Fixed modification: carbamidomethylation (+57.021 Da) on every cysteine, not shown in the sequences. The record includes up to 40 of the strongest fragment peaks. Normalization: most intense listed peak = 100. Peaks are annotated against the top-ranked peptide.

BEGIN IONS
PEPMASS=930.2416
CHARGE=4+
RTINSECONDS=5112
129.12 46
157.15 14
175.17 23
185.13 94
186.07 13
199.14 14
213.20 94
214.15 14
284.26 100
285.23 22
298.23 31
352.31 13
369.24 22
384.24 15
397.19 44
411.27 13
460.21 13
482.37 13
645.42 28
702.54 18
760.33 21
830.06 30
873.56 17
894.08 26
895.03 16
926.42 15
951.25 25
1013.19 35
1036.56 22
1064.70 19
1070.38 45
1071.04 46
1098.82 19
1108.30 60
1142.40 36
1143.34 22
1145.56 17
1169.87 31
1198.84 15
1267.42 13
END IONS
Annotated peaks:
- 175.17: y_1
- 460.21: y_4
- 645.42: y_6
- 760.33: y_7
- 873.56: y_8
- 1036.56: y_9
- 702.54: y_13++
- 830.06: y_16++
- 894.08: y_17++
- 1142.40: y_23++
- 1198.84: y_24++
- 1267.42: y_25++
- 1013.19: y_30+++
- 213.20: b_2
- 284.26: b_3
- 397.19: b_4
- 157.15: y_1-H2O
- 185.13: a_2
- 482.37: a_5
- 1070.38: y_32+++ or b_22-H2O++
- 1098.82: y_22++ or b_23-H2O++
Sequence: VLALLGDSVTTDHISPAGAIKPGTPAAQYLDANGVER (99%)
Modified residues: none
Chemical formula: C163H265N45O54
Mass error: -0.0 ppm
Backbone bonds with an ion: 16 of 36
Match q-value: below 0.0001
Species: Mycolicibacterium smegmatis
Precursor neutral mass: 3716.937 Da
Stretches of unproven order: V1-L2, L5-D7, S8-D12, S15-I20, P22-T24, P25-Q28, A32-N33, G34-E36

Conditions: Origin (species): Mycolicibacterium smegmatis. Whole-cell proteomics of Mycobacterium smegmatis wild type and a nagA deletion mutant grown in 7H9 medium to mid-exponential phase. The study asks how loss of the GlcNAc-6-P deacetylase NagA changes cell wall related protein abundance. The sample: material: whole cells; medium: Middlebrook 7H9; time: mid-exponential phase (OD600 0.8); genotype: wild type. Digestion of the proteins employed trypsin. Spectra were acquired on Orbitrap Fusion. Expect fragment mass errors of up to 0.5 m/z.